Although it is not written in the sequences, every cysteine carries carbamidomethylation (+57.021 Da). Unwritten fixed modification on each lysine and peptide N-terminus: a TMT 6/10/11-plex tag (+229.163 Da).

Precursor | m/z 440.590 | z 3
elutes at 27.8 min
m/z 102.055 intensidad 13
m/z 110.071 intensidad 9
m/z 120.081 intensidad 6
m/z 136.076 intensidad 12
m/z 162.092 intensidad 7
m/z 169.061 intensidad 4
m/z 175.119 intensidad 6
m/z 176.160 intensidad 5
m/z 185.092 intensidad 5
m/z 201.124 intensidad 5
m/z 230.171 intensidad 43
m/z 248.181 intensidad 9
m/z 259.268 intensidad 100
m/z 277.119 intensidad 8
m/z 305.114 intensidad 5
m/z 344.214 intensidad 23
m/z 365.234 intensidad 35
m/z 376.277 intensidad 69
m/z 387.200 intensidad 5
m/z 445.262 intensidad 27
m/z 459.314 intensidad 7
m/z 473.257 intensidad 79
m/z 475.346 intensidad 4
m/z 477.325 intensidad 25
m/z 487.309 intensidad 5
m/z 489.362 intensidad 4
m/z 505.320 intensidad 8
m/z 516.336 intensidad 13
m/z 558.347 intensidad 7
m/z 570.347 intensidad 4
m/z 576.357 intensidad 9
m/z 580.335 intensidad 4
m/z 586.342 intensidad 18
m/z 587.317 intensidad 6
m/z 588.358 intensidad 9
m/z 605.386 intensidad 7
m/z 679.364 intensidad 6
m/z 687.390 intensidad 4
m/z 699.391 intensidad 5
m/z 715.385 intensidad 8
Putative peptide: NELEQTK
Assignment confidence: 99%
Species: Bacillus subtilis | Residues the ladder does not order: none
Fragment assignments:
imm. E: 102.055
tag ion: 230.171
b1: 344.214
y1: 376.277
a2: 445.262
y2-H2O: 459.314
b2: 473.257
y2: 477.325
a3: 558.347
b3: 586.342
y3-NH3: 588.358
y3: 605.386
a4: 687.390
b4: 715.385

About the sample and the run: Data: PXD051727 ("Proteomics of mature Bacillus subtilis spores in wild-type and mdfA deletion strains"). Sample from Bacillus subtilis PY79. The sample: strain: PY79; material: mature spores; extract: high pH reversed-phase peptide fraction; fraction: 1. Protease used: trypsin. Instrument: Orbitrap Fusion.